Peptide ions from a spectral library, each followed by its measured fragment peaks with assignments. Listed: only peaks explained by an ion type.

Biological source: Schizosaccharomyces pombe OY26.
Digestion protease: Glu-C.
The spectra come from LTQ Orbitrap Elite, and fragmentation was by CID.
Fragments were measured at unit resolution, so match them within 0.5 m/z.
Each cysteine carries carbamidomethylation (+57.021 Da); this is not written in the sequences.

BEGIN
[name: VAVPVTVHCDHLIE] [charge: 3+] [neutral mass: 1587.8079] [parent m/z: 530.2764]
#Ion m/z	Rel. Int. [%]	annotation
171.03	3	b2
270.14	3	b3
440.73	6	y11+++
612.05	2	y10++
651.58	4	y11-H2O++
660.59	100	y11++
664.99	4	b12++
710.12	36	y12++
745.63	11	y13++
END
Certainty: near certain

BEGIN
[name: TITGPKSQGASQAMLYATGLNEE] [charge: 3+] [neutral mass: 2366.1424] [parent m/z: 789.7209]
#Ion m/z	Rel. Int. [%]	annotation
561.43	18	y5
578.89	11	b12++
614.47	41	b13++
662.31	49	y6
680.13	44	b14++
733.47	42	y7
736.38	33	b15++
818.16	70	b16++
853.50	40	b17++
878.44	12	y8-H2O
896.41	58	y8
897.59	24	y8 iso1
904.26	100	b18++
932.51	19	b19++
980.21	51	b20-H2O++
989.35	82	b20++
1009.54	26	y9
1010.49	16	y9 iso1
1046.52	40	b21++
1110.93	85	b22++
END
Certainty: near certain

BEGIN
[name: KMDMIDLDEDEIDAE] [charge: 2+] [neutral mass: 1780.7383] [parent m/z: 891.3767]
#Ion m/z	Rel. Int. [%]	annotation
334.31	9	y3
358.24	8	b3-NH3
489.10	13	b4-NH3
506.38	9	b4
602.23	15	b5-NH3
619.30	46	b5
620.27	18	b5 iso1
716.19	16	b6-H2O
717.22	25	b6-NH3
734.33	29	b6
818.06	34	b14++
820.23	18	y7
829.42	8	b7-H2O
830.34	26	b7-NH3
831.39	13	b7-NH3 iso1
847.40	100	b7
848.42	44	b7 iso1
935.37	15	y8
945.38	16	b8-NH3
946.32	10	b8-NH3 iso1
962.43	27	b8
963.59	20	b8 iso1
1048.49	14	y9
1091.53	31	b9
1092.45	18	b9 iso1
1163.54	21	y10
1164.67	12	y10 iso1
1206.41	22	b10
1335.62	35	b11
1448.70	66	b12
1449.72	67	b12 iso1
1522.75	11	y13
1563.77	22	b13
END
Certainty: near certain

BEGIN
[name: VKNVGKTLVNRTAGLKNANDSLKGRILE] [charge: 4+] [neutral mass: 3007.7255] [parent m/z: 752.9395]
#Ion m/z	Rel. Int. [%]	annotation
342.34	16	b3
587.39	100	y5
605.37	77	b11++
626.37	17	b6
715.49	60	y6
724.22	42	y20+++
795.52	54	y22+++
828.64	50	y7
879.62	38	b25+++
915.75	67	y8
1215.69	18	y11
END
Certainty: near certain

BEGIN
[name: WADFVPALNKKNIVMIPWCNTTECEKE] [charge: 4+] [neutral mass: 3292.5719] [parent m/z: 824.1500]
#Ion m/z	Rel. Int. [%]	annotation
565.26	34	y4
585.74	28	y9++
619.27	69	b5
620.30	37	b5 iso1
694.29	46	y5
695.30	25	y5 iso1
795.36	97	y6
796.31	38	y6 iso1
864.55	23	b15++
896.39	39	y7
897.38	20	y7 iso1
992.46	31	y8-H2O
1010.46	100	y8
1011.51	44	y8 iso1
1062.94	56	b18++
1142.95	41	b19++
1152.43	21	y9-H2O
1170.41	43	y9
END
Certainty: near certain